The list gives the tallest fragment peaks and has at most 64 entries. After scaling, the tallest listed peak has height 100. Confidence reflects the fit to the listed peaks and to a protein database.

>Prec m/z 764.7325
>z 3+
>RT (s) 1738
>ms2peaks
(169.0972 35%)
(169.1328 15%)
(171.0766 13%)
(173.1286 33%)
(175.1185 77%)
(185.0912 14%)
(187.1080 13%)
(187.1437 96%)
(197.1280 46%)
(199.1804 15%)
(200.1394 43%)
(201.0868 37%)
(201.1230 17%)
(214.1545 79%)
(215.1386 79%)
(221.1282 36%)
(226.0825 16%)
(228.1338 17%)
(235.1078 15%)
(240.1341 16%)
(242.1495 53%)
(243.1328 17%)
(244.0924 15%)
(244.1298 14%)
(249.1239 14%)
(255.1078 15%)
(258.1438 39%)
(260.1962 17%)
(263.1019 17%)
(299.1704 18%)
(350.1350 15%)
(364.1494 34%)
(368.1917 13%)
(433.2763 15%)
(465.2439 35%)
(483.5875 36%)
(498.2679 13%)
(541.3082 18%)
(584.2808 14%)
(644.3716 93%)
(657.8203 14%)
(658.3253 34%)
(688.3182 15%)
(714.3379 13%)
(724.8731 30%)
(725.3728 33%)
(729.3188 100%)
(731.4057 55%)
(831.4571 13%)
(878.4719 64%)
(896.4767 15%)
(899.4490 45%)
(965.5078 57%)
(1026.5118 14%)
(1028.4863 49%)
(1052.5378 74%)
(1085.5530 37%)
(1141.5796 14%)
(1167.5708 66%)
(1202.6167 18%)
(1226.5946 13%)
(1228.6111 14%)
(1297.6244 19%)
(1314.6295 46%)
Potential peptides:
#1 [Carbamidomethyl]-LASEAKPAAVAAENEEIGSHIK	0.30
Precursor neutral mass: 2291.176 Da
Peak assignments: a2 = 214.1545; b2 = 242.1495; y2 = 260.1962; b10(2+) = 498.2679; y5 = 541.3082; y14-H2O(2+) = 725.3728; b9-H2O = 878.4719; b9 = 896.4767; y9 = 1026.5118; y21-H2O(2+) = 1052.5378; y11 = 1226.5946; y12 = 1297.6244

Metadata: organism=Homo sapiens. Recorded for this sample: strain: UM-UC-3; material: cultured cells; genotype: empty vector control; health: urothelial carcinoma; medium: DMEM GlutaMAX with 10% fetal calf serum. Cleaved with trypsin. Fragment spectra were generated by HCD and measured on Q Exactive.